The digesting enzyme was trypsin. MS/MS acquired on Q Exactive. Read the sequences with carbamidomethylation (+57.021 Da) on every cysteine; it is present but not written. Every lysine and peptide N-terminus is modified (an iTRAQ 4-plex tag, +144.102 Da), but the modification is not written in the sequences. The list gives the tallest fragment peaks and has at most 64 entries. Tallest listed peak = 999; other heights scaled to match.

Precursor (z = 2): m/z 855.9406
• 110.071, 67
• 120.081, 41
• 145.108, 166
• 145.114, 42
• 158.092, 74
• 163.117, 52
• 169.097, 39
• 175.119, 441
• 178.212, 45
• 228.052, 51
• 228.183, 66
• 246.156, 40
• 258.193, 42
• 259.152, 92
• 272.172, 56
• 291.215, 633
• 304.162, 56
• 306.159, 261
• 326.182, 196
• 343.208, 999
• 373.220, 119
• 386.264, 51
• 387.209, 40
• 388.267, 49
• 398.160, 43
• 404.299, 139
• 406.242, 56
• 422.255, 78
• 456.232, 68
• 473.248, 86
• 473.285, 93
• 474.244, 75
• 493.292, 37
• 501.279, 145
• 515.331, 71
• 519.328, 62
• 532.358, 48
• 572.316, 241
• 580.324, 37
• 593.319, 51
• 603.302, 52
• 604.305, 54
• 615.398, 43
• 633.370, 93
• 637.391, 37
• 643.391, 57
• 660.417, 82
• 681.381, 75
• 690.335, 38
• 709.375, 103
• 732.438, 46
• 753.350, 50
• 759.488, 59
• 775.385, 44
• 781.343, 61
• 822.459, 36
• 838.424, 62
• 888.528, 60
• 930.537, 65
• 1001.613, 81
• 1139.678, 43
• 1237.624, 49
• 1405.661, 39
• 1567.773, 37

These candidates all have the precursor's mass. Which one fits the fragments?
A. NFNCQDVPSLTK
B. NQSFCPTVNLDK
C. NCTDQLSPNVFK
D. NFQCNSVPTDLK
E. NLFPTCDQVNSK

B; NQSFCPTVNLDK.

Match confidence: 99%
Explained peaks:
y1	291.215
cleaved tag	145.108
y4	633.370
b1	259.152
b3	474.244
b3-H2O	456.232
y7	930.537
y3	519.328
b5	781.343
y2	406.242
b4-H2O	603.302
a5	753.350
y5	732.438
imm. F	120.081
b2	387.209